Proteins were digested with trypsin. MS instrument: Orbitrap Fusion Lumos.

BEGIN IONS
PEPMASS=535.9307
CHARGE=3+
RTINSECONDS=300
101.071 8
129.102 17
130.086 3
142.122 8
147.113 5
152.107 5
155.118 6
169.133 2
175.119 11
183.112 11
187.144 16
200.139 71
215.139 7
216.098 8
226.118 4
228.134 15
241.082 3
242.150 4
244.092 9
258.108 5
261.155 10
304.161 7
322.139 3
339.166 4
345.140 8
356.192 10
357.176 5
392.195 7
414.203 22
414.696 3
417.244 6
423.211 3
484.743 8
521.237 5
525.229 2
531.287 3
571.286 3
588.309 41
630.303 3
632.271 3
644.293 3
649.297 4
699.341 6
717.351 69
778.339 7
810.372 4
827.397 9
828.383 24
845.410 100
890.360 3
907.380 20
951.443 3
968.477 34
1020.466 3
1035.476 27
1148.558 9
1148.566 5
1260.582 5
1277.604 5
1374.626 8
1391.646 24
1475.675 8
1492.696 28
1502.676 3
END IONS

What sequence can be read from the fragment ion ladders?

Precursor neutral mass is 1604.770 Da (m/z 535.9307, charge state 3+).

Starting from water plus a proton (19.018), the y series reads from the C-terminus:
y1 147.113: +128.095 = K
y2 261.155: +114.042 = N
y3 392.195: +131.040 = M
y4 521.237: +129.042 = E
y5 649.297: +128.060 = Q
y6 778.339: +129.042 = E
y7 907.380: +129.041 = E
y8 1035.476: +128.096 = K
y9 1148.558: +113.082 = L/I
y10 1277.604: +129.046 = E
y11 1391.646: +114.042 = N
y12 1492.696: +101.050 = T
From the last y ion to the intact peptide (MH+): 113.08 = L/I

This spectrum was matched to LTNELKEEQEMNK, which has a computed mass of 1604.772 Da. Telling L from I takes more than these masses.

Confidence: 0.99
Identified fragments: [(147.113, "y1 +K"), (261.155, "y2 +N"), (392.195, "y3 +M"), (521.237, "y4 +E"), (649.297, "y5 +Q"), (778.339, "y6 +E"), (907.380, "y7 +E"), (1035.476, "y8 +K"), (1148.558, "y9 +L"), (1277.604, "y10 +E"), (1391.646, "y11 +N"), (1492.696, "y12 +T"), (215.139, "b2 +LT"), (129.102, "y1-18"), (130.086, "y1-17"), (632.271, "y5-17"), (890.360, "y7-17"), (1260.582, "y10-17"), (630.303, "y10-18^2"), (1374.626, "y11-17"), (1475.675, "y12-17"), (187.144, "a2"), (339.166, "int. NEL-18"), (345.140, "int. TNE"), (357.176, "int. NEL"), (101.071, "imm Q")]